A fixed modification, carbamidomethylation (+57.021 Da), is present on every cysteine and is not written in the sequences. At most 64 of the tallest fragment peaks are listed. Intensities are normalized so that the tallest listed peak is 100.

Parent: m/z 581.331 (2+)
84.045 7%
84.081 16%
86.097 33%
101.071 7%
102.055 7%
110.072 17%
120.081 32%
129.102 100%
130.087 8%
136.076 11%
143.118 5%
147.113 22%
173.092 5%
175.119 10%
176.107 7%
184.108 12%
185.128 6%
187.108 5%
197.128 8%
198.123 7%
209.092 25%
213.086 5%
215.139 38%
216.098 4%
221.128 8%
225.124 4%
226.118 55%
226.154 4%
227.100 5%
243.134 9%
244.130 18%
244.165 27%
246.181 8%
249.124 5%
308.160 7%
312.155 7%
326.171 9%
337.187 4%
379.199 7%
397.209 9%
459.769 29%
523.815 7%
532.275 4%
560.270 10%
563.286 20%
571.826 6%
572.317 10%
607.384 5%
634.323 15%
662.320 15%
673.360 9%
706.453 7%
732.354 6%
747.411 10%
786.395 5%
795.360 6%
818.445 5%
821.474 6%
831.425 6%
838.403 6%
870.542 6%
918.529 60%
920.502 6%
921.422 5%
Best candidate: DKPDVTFIVK
Probability correct: 99%
Share of listed intensity explained: 52%; Bond coverage: 7 of 9; Protein's organism: Psylliodes chrysocephalus; Observed mass: 1160.647 Da
Peak labels: 84.081 imm K-NH3, 86.097 imm L/I, 120.081 imm F, 129.102 y1-H2O, 130.087 y1-NH3, 147.113 y1, 226.118 b2-H2O, 227.100 b2-NH3, 244.130 b2, 246.181 y2, 312.155 internal-PDV, 459.769 y8²⁺, 523.815 y9²⁺, 560.270 internal-PDVTF, 607.384 y5, 673.360 internal-PDVTFI, 706.453 y6, 821.474 y7, 918.529 y8

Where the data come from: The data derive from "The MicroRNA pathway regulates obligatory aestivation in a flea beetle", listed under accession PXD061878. The sample was prepared from Psylliodes chrysocephalus. Proteolytic enzyme: trypsin. For these measurements the instrument was Q Exactive and fragmentation was done by HCD.